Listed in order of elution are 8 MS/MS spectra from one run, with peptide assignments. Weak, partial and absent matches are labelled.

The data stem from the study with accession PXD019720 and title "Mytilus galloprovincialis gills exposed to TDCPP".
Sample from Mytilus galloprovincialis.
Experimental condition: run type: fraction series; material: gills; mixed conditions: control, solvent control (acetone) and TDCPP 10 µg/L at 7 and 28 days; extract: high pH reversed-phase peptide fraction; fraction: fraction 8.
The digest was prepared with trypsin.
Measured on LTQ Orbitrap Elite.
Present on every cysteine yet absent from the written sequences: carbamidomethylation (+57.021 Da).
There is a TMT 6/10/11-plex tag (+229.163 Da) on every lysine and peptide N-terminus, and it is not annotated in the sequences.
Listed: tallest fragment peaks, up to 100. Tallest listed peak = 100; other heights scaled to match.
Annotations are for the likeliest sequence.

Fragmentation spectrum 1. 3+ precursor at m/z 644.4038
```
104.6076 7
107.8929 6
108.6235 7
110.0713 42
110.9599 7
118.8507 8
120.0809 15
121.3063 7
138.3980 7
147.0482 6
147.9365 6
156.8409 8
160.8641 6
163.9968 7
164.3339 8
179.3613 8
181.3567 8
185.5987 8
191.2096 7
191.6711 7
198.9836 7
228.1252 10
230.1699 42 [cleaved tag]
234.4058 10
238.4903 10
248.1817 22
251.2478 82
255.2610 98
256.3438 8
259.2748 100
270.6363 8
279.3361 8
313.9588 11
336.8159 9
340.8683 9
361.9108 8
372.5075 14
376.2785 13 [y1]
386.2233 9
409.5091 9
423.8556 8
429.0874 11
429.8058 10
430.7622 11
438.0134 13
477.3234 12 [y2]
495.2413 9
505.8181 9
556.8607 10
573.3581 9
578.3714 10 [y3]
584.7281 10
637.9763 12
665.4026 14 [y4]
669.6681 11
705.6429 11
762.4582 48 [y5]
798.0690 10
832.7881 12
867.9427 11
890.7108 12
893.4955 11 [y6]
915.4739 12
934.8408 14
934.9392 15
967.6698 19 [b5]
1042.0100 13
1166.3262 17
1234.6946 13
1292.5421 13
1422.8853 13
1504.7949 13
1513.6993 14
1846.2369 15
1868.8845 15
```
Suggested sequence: GKPIIAMPSTTK (90%)
Mods: only the fixed ones; Formula: C79[13C]12H158N17[15N]3O22S; Calculated monoisotopic mass: 1930.1894 Da; Precursor mass error: +0.1 ppm; Intensity explained: 15%; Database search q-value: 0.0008; Protein's organism: Mytilus galloprovincialis

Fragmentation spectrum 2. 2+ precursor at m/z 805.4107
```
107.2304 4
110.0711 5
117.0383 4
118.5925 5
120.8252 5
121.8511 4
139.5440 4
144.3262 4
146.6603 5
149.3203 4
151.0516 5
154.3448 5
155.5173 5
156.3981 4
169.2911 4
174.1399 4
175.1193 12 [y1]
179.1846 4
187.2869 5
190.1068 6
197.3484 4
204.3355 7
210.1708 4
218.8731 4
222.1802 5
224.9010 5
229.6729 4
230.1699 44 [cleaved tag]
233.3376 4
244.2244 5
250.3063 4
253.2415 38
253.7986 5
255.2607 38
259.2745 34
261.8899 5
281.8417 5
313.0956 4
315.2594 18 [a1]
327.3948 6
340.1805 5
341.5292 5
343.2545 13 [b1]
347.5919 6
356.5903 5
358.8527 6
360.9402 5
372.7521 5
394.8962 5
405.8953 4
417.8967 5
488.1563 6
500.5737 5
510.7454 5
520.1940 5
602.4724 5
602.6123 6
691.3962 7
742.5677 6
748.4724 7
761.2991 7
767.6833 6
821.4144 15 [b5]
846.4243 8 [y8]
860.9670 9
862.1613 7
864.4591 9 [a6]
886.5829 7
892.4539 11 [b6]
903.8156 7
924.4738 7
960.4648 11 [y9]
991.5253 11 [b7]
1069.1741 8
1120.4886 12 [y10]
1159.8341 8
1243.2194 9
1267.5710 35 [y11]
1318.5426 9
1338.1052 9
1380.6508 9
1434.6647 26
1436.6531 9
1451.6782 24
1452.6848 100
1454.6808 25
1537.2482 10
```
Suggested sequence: IFCNGAVGCINR (99%)
Mods: only the fixed ones; Formula: C65[13C]4H113N20[15N]O19S2; Calculated monoisotopic mass: 1608.8068 Da; Precursor mass error: +0.1 ppm; Intensity explained: 23%; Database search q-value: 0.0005; Protein's organism: Mytilus galloprovincialis

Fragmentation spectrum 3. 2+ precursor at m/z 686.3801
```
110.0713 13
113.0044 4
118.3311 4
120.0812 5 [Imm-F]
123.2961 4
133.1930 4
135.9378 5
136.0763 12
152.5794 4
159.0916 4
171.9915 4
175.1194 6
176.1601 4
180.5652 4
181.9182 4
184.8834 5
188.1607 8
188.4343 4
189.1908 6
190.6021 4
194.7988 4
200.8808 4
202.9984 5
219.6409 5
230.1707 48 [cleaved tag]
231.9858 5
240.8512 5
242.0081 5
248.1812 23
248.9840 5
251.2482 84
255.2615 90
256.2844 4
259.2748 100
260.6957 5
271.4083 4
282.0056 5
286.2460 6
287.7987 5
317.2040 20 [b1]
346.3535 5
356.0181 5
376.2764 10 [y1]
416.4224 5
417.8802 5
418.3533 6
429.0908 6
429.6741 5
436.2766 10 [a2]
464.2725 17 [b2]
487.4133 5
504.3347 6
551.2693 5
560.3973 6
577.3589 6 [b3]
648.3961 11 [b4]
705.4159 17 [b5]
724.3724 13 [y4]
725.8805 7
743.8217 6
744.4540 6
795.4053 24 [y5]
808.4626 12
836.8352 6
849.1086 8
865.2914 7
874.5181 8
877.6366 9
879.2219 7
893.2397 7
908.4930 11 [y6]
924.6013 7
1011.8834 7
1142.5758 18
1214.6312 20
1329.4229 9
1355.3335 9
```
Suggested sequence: SFIAGMCK (99%)
Mods: only the fixed ones; Formula: C55[13C]8H104N12[15N]2O15S2; Calculated monoisotopic mass: 1370.7456 Da; Precursor mass error: +0.0 ppm; Intensity explained: 22%; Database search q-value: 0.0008; Protein's organism: Mytilus galloprovincialis

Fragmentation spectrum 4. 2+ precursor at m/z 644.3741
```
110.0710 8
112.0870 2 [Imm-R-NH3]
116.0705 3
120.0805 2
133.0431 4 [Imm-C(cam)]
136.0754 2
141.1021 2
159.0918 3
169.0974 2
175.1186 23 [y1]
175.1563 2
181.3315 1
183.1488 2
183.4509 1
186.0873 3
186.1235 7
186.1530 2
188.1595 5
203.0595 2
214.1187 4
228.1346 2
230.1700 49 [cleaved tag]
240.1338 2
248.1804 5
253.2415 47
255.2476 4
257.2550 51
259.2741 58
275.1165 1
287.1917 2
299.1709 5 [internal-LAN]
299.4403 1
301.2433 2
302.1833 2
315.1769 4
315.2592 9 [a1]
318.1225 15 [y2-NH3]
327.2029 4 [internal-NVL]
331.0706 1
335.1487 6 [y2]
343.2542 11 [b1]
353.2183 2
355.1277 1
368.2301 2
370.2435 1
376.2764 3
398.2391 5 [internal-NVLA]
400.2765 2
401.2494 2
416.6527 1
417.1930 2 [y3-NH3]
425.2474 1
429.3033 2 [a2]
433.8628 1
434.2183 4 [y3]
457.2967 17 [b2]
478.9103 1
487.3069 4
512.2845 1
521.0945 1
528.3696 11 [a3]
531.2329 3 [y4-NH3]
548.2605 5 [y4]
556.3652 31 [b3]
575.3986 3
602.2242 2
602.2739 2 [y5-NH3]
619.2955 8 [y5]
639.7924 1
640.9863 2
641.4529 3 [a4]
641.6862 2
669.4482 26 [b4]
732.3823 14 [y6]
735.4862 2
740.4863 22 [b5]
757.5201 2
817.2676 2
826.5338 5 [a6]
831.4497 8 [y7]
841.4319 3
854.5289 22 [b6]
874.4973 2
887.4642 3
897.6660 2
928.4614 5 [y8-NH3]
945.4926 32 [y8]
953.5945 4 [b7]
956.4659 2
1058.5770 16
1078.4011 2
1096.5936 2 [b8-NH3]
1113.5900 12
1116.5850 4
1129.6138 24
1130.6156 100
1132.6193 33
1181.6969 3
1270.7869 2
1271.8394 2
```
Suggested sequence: LNVLANVCR (99%)
Mods: only the fixed ones; Formula: C52[13C]4H99N16[15N]O15S; Calculated monoisotopic mass: 1286.7332 Da; Precursor mass error: +0.4 ppm; Intensity explained: 43%; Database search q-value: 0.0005; Protein's organism: Mytilus galloprovincialis

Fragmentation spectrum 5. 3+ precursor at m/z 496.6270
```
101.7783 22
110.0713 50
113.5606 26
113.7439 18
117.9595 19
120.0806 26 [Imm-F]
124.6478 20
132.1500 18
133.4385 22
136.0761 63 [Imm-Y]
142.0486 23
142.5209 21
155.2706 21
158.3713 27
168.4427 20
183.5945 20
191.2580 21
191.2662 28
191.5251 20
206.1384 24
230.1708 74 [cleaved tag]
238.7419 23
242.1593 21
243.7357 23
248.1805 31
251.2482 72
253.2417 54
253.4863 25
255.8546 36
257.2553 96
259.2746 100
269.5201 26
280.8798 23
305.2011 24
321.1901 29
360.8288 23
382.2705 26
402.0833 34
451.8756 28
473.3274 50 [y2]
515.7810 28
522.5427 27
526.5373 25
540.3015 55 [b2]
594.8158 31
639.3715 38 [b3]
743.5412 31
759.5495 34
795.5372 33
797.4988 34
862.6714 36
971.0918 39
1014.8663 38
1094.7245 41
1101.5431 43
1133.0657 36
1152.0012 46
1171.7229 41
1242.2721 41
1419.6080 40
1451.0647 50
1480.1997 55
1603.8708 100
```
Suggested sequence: YFVYVNPK (85%); else none of these (15%)
Mods: only the fixed ones; Formula: C68[13C]8H112N12[15N]2O16; Calculated monoisotopic mass: 1486.8590 Da; Precursor mass error: +0.1 ppm; Intensity explained: 13%; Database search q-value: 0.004; Protein's organism: Mytilus galloprovincialis

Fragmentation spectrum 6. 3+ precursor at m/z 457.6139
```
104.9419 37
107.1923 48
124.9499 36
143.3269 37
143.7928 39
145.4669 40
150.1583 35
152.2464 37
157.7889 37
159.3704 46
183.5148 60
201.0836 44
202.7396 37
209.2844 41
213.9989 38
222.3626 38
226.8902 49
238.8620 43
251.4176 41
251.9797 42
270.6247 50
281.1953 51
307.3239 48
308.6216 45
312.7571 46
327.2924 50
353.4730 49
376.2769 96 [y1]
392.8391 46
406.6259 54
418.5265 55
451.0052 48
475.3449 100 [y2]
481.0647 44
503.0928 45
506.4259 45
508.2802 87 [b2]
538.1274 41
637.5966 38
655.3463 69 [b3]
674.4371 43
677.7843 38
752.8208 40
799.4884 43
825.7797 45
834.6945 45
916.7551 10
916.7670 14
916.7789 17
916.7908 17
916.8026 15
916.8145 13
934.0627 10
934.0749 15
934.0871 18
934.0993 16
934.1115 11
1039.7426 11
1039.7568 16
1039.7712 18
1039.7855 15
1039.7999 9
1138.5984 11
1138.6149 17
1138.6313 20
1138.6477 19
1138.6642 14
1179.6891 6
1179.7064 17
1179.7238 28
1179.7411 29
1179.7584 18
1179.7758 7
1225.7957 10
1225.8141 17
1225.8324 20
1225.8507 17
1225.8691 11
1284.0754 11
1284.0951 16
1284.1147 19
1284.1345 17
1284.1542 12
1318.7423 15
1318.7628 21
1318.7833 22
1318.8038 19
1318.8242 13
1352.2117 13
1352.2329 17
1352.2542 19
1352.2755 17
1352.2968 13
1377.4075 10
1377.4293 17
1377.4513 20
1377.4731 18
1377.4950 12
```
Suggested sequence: MFFLQVK (80%); else none of these (20%)

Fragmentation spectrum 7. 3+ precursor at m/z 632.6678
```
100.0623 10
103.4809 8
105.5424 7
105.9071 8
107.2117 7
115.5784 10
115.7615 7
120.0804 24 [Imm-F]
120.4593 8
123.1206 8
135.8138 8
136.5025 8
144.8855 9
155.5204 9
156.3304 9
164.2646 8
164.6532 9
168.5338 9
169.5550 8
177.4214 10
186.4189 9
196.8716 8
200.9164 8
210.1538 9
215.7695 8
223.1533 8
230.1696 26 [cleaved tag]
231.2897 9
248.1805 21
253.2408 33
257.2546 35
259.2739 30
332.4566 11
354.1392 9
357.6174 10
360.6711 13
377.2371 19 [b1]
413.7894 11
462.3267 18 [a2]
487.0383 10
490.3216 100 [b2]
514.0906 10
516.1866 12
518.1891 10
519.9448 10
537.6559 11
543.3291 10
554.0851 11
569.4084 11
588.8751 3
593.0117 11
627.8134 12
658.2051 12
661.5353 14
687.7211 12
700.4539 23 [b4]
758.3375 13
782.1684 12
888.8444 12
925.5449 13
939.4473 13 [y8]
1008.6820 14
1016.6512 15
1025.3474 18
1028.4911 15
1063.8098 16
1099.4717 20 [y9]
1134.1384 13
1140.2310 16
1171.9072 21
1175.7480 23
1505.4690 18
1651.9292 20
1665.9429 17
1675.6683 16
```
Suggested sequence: FIPLPCNSETVFSR (90%)
Mods: only the fixed ones; Formula: C83[13C]4H135N20[15N]O24S; Calculated monoisotopic mass: 1894.9814 Da; Precursor mass error: +0.1 ppm; Intensity explained: 23%; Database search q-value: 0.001; Protein's organism: Mytilus galloprovincialis

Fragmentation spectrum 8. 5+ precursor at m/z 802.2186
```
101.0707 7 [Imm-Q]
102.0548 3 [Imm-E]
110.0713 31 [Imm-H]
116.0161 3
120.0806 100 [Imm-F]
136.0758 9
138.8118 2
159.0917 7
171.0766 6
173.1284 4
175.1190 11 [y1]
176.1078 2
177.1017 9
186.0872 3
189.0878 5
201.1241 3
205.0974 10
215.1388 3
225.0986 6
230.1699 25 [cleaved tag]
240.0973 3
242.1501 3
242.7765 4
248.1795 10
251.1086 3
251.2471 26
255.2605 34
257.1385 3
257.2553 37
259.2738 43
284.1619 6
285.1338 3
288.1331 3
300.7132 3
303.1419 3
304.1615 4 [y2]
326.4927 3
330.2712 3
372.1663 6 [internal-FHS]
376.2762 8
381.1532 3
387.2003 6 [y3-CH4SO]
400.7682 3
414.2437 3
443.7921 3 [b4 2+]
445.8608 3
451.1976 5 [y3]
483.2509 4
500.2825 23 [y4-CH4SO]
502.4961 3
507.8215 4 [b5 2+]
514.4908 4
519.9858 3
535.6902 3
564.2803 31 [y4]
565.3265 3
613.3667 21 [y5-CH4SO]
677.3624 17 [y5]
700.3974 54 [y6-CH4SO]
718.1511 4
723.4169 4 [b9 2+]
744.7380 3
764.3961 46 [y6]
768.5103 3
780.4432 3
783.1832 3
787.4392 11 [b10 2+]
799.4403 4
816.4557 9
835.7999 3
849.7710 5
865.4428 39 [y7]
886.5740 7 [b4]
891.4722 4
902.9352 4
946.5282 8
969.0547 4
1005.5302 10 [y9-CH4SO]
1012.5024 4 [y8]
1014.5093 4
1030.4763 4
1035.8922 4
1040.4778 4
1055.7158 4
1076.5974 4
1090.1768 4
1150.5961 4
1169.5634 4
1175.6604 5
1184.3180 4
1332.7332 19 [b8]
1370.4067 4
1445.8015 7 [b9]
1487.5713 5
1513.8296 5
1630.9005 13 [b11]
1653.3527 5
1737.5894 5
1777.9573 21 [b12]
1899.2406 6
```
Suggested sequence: KLADQCTGLQGFLIFHSFGGGTGSGFTSLLM[+15.9949]ER (90%)
Mods: oxidation on M31; Formula: C173[13C]8H282N44[15N]2O52S2; Calculated monoisotopic mass: 4006.0487 Da; Precursor mass error: +2.0 ppm; Intensity explained: 55%; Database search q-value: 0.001